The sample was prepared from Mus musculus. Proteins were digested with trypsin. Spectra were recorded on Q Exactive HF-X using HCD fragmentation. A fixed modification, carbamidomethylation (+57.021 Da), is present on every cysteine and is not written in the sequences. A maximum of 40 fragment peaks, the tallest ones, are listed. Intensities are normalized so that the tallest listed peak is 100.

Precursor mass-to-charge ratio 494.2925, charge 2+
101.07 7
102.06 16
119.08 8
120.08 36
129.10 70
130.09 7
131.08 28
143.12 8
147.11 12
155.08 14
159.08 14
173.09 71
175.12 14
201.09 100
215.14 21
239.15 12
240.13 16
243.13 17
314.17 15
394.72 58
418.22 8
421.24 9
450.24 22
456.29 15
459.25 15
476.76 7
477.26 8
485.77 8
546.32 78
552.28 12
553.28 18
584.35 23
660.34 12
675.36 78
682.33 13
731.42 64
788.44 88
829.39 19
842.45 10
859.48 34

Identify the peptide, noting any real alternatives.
{"KQFGAPLAR": 0.99}

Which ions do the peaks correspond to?
731.42 y7+, 120.08 imm(F), 859.48 y8+, 584.35 y6+, 240.13 b2-NH3+, 456.29 y4+, 175.12 y1+, 239.15 b2-H2O+, 842.45 y8-NH3+, 485.77 parent-NH3++, 101.07 imm(Q)